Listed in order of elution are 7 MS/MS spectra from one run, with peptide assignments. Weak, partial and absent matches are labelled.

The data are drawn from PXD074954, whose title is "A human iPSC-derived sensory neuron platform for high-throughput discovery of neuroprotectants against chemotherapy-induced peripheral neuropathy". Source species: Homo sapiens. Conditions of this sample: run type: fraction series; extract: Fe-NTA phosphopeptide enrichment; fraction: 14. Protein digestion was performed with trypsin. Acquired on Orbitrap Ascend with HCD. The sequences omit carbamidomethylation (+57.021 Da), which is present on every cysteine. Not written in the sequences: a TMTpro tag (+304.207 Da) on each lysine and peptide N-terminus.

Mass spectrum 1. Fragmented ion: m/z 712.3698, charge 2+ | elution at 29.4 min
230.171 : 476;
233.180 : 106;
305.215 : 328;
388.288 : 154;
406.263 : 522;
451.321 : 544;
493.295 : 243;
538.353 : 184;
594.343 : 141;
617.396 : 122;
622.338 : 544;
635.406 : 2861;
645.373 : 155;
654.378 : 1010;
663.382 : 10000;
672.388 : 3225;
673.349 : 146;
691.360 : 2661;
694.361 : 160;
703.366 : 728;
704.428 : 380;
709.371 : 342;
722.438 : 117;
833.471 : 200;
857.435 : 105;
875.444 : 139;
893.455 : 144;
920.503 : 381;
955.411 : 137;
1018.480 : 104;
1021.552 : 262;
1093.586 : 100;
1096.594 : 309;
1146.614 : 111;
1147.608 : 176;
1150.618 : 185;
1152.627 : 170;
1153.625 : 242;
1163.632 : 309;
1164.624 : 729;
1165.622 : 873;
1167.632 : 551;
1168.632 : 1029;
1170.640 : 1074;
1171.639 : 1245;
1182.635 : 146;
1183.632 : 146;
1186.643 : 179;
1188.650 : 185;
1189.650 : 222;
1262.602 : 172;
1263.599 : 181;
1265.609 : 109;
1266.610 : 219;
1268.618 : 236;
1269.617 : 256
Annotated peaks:
| m/z | ion |
|---|---|
| 663.382 | precursor-H3PO4²⁺ |
| 635.406 | y3 |
| 691.360 | b4-H3PO4 |
| 703.366 | precursor-H2O²⁺ |
| 622.338 | b3 |
| 451.321 | y1 |
| 406.263 | b1 |
| 920.503 | y6-H3PO4 |
| 704.428 | y4-H3PO4 |
| 305.215 | tag ion |
| 493.295 | b2 |
| 833.471 | y5-H3PO4 |
| 538.353 | y2 |
| 594.343 | a3 |
| 875.444 | b6-H3PO4 |
| 955.411 | b6-H2O |
| 617.396 | y3-H2O |
| 1018.480 | y6 |
Putative peptide: TSES[+79.9663]PSK, probability 0.99
Formula: C45[13C]14H101N10[15N]4O23P; Error: -0.2 ppm; Source protein: Isoform 5 of Calpastatin (CAST, P20810-5); Residues: 31-37; Measured neutral mass: 1422.725 Da

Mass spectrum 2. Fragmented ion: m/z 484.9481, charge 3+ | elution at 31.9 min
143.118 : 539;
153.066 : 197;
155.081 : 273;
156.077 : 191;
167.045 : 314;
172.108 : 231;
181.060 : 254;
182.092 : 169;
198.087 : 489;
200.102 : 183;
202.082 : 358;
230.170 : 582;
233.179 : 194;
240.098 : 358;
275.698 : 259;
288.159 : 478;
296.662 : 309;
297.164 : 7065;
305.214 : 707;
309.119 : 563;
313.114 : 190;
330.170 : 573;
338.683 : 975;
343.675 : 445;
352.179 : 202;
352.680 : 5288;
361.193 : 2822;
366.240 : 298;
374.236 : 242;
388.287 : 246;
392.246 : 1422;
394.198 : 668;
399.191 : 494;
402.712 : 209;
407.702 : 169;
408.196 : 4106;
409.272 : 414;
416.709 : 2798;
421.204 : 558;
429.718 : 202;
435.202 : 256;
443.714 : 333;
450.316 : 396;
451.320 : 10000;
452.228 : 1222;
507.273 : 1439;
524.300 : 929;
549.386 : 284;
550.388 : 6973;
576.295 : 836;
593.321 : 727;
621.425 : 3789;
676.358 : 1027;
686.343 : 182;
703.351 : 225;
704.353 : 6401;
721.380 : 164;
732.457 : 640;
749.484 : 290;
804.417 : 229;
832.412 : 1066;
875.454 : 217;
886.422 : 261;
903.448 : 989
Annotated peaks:
| m/z | ion |
|---|---|
| 451.320 | y1 |
| 550.388 | y2 |
| 704.353 | b4 |
| 621.425 | y3 |
| 507.273 | b2 |
| 392.246 | b1 |
| 832.412 | b5 |
| 676.358 | a4 |
| 903.448 | b6 |
| 576.295 | b3 |
| 305.214 | tag ion |
| 732.457 | y4-NH3 |
| 198.087 | int(S[-18.0106]Q) |
| 749.484 | y4 |
| 886.422 | b6-NH3 |
| 275.698 | y2²⁺ |
| 172.108 | int(QA-CO) |
| 804.417 | a5 |
| 875.454 | a6 |
| 313.114 | int(DS[-18.0106]Q) |
| 200.102 | int(QA) |
| 686.343 | b4-H2O |
Putative peptide: SDS[-18.0106]QQAVK, probability 0.90
Formula: C50[13C]14H107N13[15N]4O20; Error: -0.3 ppm; Source protein: Sorting nexin-17 (SNX17, Q15036); Residues: 407-414; Measured neutral mass: 1451.822 Da

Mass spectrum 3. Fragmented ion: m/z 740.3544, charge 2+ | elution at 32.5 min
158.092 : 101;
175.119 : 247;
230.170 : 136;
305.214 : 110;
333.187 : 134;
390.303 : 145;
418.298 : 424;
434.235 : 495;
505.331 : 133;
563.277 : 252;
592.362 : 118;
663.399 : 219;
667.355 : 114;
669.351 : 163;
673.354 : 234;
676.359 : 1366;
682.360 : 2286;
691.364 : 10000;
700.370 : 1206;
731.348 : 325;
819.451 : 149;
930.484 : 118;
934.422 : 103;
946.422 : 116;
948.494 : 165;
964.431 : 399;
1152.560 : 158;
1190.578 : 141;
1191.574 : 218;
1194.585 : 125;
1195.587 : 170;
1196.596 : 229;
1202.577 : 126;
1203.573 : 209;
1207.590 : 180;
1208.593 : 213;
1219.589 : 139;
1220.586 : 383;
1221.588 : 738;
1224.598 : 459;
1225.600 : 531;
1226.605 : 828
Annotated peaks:
| m/z | ion |
|---|---|
| 691.364 | precursor-H3PO4²⁺ |
| 434.235 | y4 |
| 418.298 | b1 |
| 964.431 | y10-H3PO4 |
| 731.348 | precursor-H2O²⁺ |
| 563.277 | y5 |
| 175.119 | y1 |
| 663.399 | b4 |
| 948.494 | b7-H3PO4 |
| 819.451 | b6-H3PO4 |
| 390.303 | a1 |
| 333.187 | y3 |
| 505.331 | b2 |
| 592.362 | b3 |
| 305.214 | tag ion |
| 158.092 | y1-NH3 |
Putative peptide: LSSASS[+79.9663]ETGTR, probability 0.50 or LSSAS[+79.9663]SETGTR, probability 0.50
Too few site-determining ions to place the modification firmly.
Source protein: Scaffold attachment factor B1 (SAFB, Q15424); Residues: 19-29; Measured neutral mass: 1478.694 Da

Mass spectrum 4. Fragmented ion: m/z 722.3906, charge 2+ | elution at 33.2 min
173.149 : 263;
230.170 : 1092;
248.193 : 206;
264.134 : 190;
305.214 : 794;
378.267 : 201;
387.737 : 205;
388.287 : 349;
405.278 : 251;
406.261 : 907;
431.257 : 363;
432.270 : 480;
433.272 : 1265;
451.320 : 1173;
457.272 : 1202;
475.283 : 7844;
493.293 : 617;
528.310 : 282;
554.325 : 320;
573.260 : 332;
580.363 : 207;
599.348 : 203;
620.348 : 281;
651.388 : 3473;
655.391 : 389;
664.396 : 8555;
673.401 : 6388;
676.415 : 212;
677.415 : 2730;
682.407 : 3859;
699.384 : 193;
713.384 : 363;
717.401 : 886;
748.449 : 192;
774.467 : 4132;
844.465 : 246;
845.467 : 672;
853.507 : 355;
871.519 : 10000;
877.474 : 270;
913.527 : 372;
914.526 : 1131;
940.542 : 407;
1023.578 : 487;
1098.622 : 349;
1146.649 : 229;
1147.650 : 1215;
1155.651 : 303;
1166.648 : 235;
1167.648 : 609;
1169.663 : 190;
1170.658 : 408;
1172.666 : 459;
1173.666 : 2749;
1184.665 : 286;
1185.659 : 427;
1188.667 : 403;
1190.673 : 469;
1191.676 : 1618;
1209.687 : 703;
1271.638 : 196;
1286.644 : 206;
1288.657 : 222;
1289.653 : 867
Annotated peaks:
| m/z | ion |
|---|---|
| 871.519 | y5 |
| 475.283 | b2-H3PO4 |
| 673.401 | precursor-H3PO4²⁺ |
| 774.467 | y4 |
| 677.415 | y3 |
| 451.320 | y1 |
| 406.261 | b1 |
| 305.214 | tag ion |
| 940.542 | y6-H3PO4 |
| 713.384 | precursor-H2O²⁺ |
| 853.507 | y5-H2O |
| 573.260 | b2 |
| 580.363 | y2 |
| 387.737 | y4²⁺ |
| 378.267 | a1 |
Putative peptide: TS[+79.9663]PPPEK, probability 0.99
Formula: C49[13C]14H105N10[15N]4O21P; Error: -0.1 ppm; Source protein: Nuclear ubiquitous casein and cyclin-dependent kinase substrate 1 (NUCKS1, Q9H1E3); Residues: 222-228; Measured neutral mass: 1442.767 Da

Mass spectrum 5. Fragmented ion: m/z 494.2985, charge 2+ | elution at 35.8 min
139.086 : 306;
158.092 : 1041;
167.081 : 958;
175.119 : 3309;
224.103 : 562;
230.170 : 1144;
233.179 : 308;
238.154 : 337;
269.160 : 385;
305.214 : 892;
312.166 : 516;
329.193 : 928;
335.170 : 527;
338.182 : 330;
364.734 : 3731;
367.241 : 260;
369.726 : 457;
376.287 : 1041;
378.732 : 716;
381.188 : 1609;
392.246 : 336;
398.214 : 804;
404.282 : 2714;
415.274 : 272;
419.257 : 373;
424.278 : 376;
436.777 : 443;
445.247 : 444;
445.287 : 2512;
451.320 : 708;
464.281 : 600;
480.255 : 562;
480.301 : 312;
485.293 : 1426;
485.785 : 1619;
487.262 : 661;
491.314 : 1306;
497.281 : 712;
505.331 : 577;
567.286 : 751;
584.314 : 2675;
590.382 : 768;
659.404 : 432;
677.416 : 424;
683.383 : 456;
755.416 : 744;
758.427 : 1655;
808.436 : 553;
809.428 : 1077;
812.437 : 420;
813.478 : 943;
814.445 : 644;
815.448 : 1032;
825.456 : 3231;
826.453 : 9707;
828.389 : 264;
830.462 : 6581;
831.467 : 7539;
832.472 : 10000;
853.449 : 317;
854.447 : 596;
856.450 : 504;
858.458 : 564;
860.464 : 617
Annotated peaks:
| m/z | ion |
|---|---|
| 175.119 | y1 |
| 404.282 | b1 |
| 584.314 | y6 |
| 485.785 | precursor-NH3²⁺ |
| 381.188 | y4-NH3 |
| 485.293 | precursor-H2O²⁺ |
| 491.314 | b2 |
| 158.092 | y1-NH3 |
| 376.287 | a1 |
| 813.478 | b6 |
| 329.193 | y3 |
| 305.214 | tag ion |
| 398.214 | y4 |
| 590.382 | b3 |
| 567.286 | y6-NH3 |
| 497.281 | y5 |
| 224.103 | int(S[-18.0106]PG) |
| 480.255 | y5-NH3 |
| 312.166 | y3-NH3 |
| 659.404 | b4 |
Putative peptide: VSVS[-18.0106]PGR, probability 0.90
Formula: C37[13C]7H75N11[15N]2O12; Error: -0.9 ppm; Source protein: Serine/arginine repetitive matrix protein 1 (SRRM1, Q8IYB3); Residues: 428-434; Measured neutral mass: 986.582 Da

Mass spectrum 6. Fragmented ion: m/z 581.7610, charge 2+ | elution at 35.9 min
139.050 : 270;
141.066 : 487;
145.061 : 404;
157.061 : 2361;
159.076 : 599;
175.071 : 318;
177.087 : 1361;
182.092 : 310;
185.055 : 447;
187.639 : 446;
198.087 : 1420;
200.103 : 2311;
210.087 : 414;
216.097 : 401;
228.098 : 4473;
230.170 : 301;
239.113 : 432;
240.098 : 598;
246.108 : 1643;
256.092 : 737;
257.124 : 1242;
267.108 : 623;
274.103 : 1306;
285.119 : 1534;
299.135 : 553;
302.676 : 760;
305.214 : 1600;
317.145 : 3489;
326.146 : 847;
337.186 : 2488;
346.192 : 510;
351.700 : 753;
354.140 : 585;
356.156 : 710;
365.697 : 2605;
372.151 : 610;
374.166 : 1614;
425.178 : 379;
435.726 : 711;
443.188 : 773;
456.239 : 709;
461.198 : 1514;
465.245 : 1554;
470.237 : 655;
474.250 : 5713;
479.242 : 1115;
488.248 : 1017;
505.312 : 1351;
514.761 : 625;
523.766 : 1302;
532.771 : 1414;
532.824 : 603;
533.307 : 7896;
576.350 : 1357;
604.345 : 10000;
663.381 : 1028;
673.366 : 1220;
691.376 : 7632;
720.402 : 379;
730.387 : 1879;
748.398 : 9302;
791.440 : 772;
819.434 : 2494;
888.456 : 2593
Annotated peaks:
| m/z | ion |
|---|---|
| 604.345 | b3 |
| 748.398 | b5 |
| 533.307 | b2 |
| 691.376 | b4 |
| 317.145 | y4-H3PO4 |
| 888.456 | b7-H3PO4 |
| 819.434 | b6 |
| 730.387 | b5-H2O |
| 246.108 | y3-H3PO4 |
| 374.166 | y5-H3PO4 |
| 305.214 | tag ion |
| 461.198 | y6-H3PO4 |
| 198.087 | int(ASG-H2O) |
| 532.771 | precursor-H3PO4²⁺ |
| 177.087 | y2 |
| 576.350 | a3 |
| 505.312 | a2 |
| 673.366 | b4-H2O |
| 663.381 | a4 |
| 791.440 | a6 |
| 159.076 | y2-H2O |
| 145.061 | int(SG) |
| 216.097 | int(ASG) |
| 720.402 | a5 |
Putative peptide: PMASGAS[+79.9663]SA, probability 0.75 or PMASGASS[+79.9663]A, probability 0.20
Too few site-determining ions to place the modification firmly.
Source protein: Choline transporter-like protein 1 (SLC44A1, Q8WWI5); Residues: 649-657; Measured neutral mass: 1161.507 Da

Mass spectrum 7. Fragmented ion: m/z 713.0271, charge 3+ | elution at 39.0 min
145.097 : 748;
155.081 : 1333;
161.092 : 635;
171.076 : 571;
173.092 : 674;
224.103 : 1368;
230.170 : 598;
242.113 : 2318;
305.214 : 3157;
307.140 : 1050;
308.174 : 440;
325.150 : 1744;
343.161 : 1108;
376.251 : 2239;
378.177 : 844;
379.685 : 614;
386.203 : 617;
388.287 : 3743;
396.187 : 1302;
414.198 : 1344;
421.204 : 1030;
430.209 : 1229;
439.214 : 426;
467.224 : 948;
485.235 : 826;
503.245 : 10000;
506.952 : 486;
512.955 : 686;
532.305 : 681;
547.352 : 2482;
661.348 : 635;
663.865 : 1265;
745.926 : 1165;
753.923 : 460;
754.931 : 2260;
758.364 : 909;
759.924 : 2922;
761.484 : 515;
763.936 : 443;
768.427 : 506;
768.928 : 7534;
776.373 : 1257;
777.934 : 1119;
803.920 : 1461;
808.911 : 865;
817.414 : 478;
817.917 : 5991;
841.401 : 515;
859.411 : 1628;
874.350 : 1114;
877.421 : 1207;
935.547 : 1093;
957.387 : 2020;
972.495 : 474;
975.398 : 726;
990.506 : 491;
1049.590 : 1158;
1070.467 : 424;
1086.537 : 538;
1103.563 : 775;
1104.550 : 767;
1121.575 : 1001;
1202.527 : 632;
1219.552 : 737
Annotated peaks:
| m/z | ion |
|---|---|
| 503.245 | y6 |
| 768.928 | b9-H3PO4²⁺ |
| 817.917 | b9²⁺ |
| 305.214 | tag ion |
| 547.352 | int(NK) |
| 242.113 | int(PGS) |
| 376.251 | b1 |
| 957.387 | b6-H2O |
| 224.103 | int(PGS-H2O) |
| 414.198 | int(PGSTA) |
| 155.081 | int(PG) |
| 776.373 | b5-H3PO4 |
| 877.421 | b6-H3PO4 |
| 1049.590 | y8 |
| 874.350 | b5 |
| 343.161 | int(PGST) |
| 935.547 | y7 |
| 808.911 | b9-H2O²⁺ |
| 485.235 | y6-H2O |
| 1104.550 | b8-H3PO4 |
| 145.097 | int(TA-CO) |
| 975.398 | b6 |
| 532.305 | b3-H3PO4 |
| 173.092 | int(TA) |
| 161.092 | y2 |
| 661.348 | b4-H3PO4 |
| 1202.527 | b8 |
| 761.484 | int(TLNK) |
| 990.506 | b7-H3PO4 |
| 1070.467 | b7-H2O |
Putative peptide: ASS[+79.9663]EDTLNKPGSTAA, probability 0.55 or AS[+79.9663]SEDTLNKPGSTAA, probability 0.40
Too few site-determining ions to place the modification firmly.
Source protein: Cytospin-B (SPECC1, Q5M775); Residues: 53-67; Measured neutral mass: 2136.059 Da